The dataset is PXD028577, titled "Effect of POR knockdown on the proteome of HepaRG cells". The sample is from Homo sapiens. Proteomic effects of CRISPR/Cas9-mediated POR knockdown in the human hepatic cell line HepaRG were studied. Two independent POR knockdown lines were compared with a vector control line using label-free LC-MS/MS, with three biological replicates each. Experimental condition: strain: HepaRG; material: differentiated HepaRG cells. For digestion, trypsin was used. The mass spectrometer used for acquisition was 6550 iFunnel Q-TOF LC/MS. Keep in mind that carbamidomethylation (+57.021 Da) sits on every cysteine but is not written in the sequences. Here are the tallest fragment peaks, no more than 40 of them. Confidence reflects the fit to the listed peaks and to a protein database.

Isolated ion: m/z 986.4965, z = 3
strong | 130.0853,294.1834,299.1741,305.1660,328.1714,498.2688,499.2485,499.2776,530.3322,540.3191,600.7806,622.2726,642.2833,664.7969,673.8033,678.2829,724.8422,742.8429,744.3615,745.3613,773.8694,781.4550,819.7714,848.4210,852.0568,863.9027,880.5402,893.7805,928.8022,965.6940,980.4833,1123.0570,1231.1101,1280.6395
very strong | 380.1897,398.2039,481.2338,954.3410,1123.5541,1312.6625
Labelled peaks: [(294.1834, "y2"), (498.2688, "y4"), (781.4550, "y7"), (880.5402, "y8"), (1312.6625, "y12"), (1123.0570, "y22++"), (1280.6395, "y25++"), (398.2039, "b5"), (499.2485, "b6"), (130.0853, "y1-NH3"), (380.1897, "b5-H2O"), (481.2338, "b6-H2O"), (980.4833, "precursor-H2O+++"), (1123.5541, "y22++ M+1")]
Best hit: TGPAATTLPDGAAAESLVESSEVAVIGFFK and a sodium ion in place of a proton (+21.982 Da), position not fixed by the fragments
Estimated confidence: 0.40